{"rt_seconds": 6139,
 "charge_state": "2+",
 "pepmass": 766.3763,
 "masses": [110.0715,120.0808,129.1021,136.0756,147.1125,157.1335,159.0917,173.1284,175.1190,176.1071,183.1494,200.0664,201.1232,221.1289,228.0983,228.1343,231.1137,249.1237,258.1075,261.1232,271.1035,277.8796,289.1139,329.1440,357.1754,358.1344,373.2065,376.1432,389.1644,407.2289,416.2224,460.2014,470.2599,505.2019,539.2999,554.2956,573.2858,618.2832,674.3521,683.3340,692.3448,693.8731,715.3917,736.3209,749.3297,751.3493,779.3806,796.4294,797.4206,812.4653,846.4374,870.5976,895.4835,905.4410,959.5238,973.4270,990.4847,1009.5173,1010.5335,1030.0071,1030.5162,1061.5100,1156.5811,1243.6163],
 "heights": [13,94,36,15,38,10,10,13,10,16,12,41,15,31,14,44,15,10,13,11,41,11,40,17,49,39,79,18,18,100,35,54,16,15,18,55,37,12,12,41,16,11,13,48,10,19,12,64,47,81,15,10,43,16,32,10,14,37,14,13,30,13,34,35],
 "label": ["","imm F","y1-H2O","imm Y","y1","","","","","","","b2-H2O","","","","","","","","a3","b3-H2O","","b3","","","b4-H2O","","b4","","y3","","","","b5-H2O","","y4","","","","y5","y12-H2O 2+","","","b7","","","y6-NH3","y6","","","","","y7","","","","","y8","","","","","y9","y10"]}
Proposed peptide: (carb)-SSASFNVIEFPYK (firm)
Chemical formula: C71H102N16O22
Theoretical neutral mass: 1530.7355 Da
Mass error: +1.7 ppm
Intensity explained: 48%
Protein: Integrin alpha-V (ITGAV, P06756)
Position in protein: 952-964
Species: Homo sapiens
Measured neutral mass: 1530.738 Da

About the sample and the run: The analysed material came from Homo sapiens. Sample details: strain: U2OS; treatment: hydroxyurea; time: 2 h; extract: His10-SUMO-2 conjugate purification (denaturing). Proteolysis: trypsin. The peptide ions were fragmented by HCD.